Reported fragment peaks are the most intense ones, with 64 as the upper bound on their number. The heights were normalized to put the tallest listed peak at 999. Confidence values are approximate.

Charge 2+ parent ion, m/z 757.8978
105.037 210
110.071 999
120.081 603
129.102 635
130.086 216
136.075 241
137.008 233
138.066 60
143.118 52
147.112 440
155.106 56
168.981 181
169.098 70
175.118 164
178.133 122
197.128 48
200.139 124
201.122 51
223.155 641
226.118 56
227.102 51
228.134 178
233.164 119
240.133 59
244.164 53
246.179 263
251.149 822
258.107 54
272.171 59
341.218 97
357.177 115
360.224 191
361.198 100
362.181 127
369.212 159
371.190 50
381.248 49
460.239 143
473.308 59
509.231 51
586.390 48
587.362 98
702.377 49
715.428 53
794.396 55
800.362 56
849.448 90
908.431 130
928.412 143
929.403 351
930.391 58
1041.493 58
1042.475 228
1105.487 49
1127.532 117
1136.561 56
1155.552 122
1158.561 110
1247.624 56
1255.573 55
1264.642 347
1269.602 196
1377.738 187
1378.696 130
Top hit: HLQEYQ[Deamidated]ELLNVK
P(correct): 0.55
Other contenders: HLQ[Deamidated]EYQELLNVK (confidence 0.35)
Localization is not certain.
Taxon: Macaca mulatta
What each peak is, taking the likeliest candidate: [(110.071, "H immonium"), (251.149, "b2"), (223.155, "a2"), (129.102, "y1-H2O"), (147.112, "y1"), (929.403, "b7"), (1264.642, "y10"), (246.179, "y2"), (136.075, "Y immonium"), (1042.475, "b8"), (130.086, "y1-NH3"), (1269.602, "b10"), (360.224, "y3"), (1377.738, "y11"), (228.134, "LN internal"), (362.181, "b3-NH3"), (200.139, "LN-CO internal"), (1155.552, "b9"), (361.198, "b3-H2O"), (341.218, "LLN internal"), (473.308, "y4"), (1247.624, "y10-NH3"), (800.362, "b6"), (258.107, "QE internal"), (715.428, "y6"), (371.190, "LQE internal"), (586.390, "y5")]

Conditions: The study's record names Macaca mulatta and Rattus norvegicus. Heat-stable (boiled, high salt, beta-mercaptoethanol) brain lysate; DTT or TCEP reduction, iodoacetamide alkylation, trypsin digestion, C18 desalting; total or TiO2-enriched phosphopeptides; nanoAcquity C18 140 min gradient, Q Exactive Plus, top-20 DDA HCD. Conditions of this sample: material: dorsolateral prefrontal cortex; time: 15.5 years of age; age group: young; extract: heat-stable fraction, total lysate (unenriched). Peptides were generated by digestion with trypsin.